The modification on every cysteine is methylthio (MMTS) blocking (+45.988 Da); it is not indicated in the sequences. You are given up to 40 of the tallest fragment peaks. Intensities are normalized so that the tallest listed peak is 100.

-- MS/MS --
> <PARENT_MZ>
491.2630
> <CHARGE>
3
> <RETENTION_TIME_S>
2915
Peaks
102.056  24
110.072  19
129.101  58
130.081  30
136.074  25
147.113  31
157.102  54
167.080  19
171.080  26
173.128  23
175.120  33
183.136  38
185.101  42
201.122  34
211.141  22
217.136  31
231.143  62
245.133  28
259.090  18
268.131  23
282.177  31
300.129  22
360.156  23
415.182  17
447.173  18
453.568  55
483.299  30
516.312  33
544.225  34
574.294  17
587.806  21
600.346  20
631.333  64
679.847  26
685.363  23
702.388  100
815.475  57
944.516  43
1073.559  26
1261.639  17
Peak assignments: 102.056 -> imm(E), 129.101 -> y1-H2O, 147.113 -> y1, 211.141 -> b2, 415.182 -> PSTE internal, 447.173 -> STEE internal, 453.568 -> y12^3+, 544.225 -> PSTEE internal, 587.806 -> y10^2+, 679.847 -> y12^2+, 685.363 -> y6-NH3, 702.388 -> y6, 815.475 -> y7, 944.516 -> y8, 1073.559 -> y9, 1261.639 -> y11
Ranking:
- IPSTEEIADRVNK 0.99
PTMs: none
Mass error: -0.4 ppm
Matched intensity: 44%
Taxon: Solanum tuberosum
Neutral mass: 1470.767 Da

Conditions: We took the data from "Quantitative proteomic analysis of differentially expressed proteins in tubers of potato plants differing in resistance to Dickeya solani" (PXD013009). The sample was sourced from Solanum tuberosum. The sample: material: tuber tissue. Protease used: trypsin. The data come from Q Exactive.